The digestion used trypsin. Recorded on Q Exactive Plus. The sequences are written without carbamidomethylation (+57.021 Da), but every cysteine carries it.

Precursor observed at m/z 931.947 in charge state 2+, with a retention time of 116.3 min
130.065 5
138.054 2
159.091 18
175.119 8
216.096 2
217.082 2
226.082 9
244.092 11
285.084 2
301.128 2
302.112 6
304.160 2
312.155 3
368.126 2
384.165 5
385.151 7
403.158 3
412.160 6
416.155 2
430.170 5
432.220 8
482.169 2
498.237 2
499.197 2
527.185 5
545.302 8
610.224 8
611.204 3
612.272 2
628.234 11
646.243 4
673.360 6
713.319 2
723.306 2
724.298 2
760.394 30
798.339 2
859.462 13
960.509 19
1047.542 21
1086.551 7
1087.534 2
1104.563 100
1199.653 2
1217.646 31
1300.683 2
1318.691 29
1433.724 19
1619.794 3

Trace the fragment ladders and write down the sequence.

A precursor at m/z 931.947 with charge 2+ means a neutral mass of 1861.879 Da.

With water plus a proton (19.018) as the starting point, the y ladder from the C-terminus reads:
y1 175.119: +156.101 = R
y2 304.160: +129.041 = E
y3 432.220: +128.060 = Q
y4 545.302: +113.082 = L/I
y5 673.360: +128.058 = Q
y6 760.394: +87.034 = S
y7 859.462: +99.068 = V
y8 960.509: +101.047 = T
y9 1047.542: +87.033 = S
y10 1104.563: +57.021 = G
y11 1217.646: +113.083 = L/I
y12 1318.691: +101.045 = T
y13 1433.724: +115.033 = D
y14 1619.794: +186.070 = W
Difference between MH+ and the last y ion: 243.09 = a gap consistent with D + Q, or E + N, or G + W

Starting from a proton (1.007), the b series reads from the N-terminus:
b2 244.092: +243.085 = a gap consistent with D + Q, or E + N, or G + W
b3 430.170: +186.078 = W
b5 646.243: +216.073 = a gap consistent with D + T, or E + S

Combined: [gap 243.085]WDTLGSTVSQLQER. These steps give only the mass of each gap. L is written for L/I.

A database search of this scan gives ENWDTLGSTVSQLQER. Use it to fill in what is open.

243.085: EN, 243.086 by calculation
Calculated mass 1861.881 Da; observed 1861.879 Da.

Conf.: high
Peaks accounted for: 175.12: y1, 304.16: y2, 432.22: y3, 545.30: y4, 673.36: y5, 760.39: y6, 859.46: y7, 960.51: y8, 1047.54: y9, 1104.56: y10, 1217.65: y11, 1318.69: y12, 1433.72: y13, 1619.79: y14, 244.09: b2, 430.17: b3, 646.24: b5, 1086.55: y10-H2O, 1087.53: y10-NH3, 1300.68: y12-H2O, 226.08: b2-H2O, 412.16: b3-H2O, 527.19: b4-H2O, 628.23: b5-H2O, 798.34: b7-H2O, 216.10: a2, 217.08: int DT, 301.13: int NW, 302.11: int WD, 385.15: int WDT-H2O, 403.16: int WDT, 416.16: int NWD, 159.09: Imm-W